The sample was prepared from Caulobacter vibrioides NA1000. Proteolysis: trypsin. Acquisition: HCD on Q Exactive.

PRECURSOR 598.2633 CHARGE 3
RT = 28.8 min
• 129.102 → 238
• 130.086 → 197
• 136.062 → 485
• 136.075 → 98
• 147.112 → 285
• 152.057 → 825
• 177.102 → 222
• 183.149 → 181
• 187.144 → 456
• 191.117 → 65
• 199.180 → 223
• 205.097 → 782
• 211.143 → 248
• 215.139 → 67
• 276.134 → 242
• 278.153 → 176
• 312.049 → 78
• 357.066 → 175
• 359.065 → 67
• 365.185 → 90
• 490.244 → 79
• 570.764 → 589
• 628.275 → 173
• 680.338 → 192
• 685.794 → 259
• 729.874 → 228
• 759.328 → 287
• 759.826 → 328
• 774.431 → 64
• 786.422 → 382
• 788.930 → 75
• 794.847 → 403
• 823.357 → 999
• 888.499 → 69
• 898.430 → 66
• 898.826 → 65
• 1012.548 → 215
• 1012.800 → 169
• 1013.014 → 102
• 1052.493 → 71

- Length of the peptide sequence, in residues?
  It contains 15 residues.

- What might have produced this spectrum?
  FGAFDDWRDFGNSMK
Reliability: 99%

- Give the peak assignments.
  129.102 (y1-18); 130.086 (y1-17); 147.112 (y1); 177.102 (a2); 205.097 (b2); 276.134 (b3); 278.153 (y2); 365.185 (y3); 570.764 (y9^2); 628.275 (y10^2); 685.794 (y11^2); 759.328 (y12^2); 759.826 (y12^2 iso1); 794.847 (y13^2); 823.357 (y14^2)

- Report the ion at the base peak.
  m/z 823.357 is identified as y14^2, representing the last 14 residues (GAFDDWRDFGNSMK), charge 2+.

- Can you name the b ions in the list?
  b2 and b3.